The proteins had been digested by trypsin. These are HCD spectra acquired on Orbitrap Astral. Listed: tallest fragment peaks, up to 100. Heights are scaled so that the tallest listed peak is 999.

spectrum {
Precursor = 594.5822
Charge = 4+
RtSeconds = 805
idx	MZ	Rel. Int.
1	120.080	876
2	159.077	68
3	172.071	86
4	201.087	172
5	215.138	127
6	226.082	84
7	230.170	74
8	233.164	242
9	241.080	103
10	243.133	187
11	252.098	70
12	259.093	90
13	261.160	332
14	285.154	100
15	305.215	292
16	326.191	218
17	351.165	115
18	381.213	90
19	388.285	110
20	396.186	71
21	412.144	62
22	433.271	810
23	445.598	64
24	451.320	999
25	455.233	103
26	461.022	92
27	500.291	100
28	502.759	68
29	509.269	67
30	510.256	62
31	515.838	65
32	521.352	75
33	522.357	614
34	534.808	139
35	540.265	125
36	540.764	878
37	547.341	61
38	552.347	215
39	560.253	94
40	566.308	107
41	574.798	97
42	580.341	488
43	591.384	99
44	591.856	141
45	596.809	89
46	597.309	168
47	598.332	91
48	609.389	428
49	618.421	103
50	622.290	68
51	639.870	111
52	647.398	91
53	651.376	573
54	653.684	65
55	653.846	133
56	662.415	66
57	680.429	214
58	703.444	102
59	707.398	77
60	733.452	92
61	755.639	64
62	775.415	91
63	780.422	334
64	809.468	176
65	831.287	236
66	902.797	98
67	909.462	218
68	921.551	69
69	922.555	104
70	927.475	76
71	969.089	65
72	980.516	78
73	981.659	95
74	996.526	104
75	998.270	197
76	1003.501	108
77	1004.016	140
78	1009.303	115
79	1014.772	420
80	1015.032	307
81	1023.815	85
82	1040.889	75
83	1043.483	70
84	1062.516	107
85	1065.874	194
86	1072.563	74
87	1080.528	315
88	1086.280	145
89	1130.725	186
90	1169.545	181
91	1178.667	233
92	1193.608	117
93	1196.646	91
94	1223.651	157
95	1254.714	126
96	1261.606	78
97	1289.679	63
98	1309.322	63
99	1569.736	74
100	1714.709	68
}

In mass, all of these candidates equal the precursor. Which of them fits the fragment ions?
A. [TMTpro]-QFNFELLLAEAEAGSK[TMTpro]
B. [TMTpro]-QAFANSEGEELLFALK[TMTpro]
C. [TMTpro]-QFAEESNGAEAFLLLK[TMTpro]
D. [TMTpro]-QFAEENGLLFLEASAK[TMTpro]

D, i.e. [TMTpro]-QFAEENGLLFLEASAK[TMTpro].

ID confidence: 99%
Peak assignments: 120.080 -> imm(F), 159.077 -> AS internal, 172.071 -> NG internal, 201.087 -> AE internal, 215.138 -> LE-CO internal, 233.164 -> LF-CO internal, 241.080 -> EE-H2O internal, 243.133 -> LE internal, 259.093 -> EE internal, 261.160 -> LF internal, 285.154 -> NGL internal, 305.215 -> tag ion, 433.271 -> b1, 451.320 -> y1, 522.357 -> y2, 552.347 -> a2, 580.341 -> b2, 591.384 -> y3-H2O, 591.856 -> y8 2+, 609.389 -> y3, 651.376 -> b3, 662.415 -> y4-H2O, 680.429 -> y4, 780.422 -> b4, 809.468 -> y5, 909.462 -> b5, 922.555 -> y6, 1062.516 -> b7-H2O, 1080.528 -> b7, 1193.608 -> b8, 1289.679 -> b9-NH3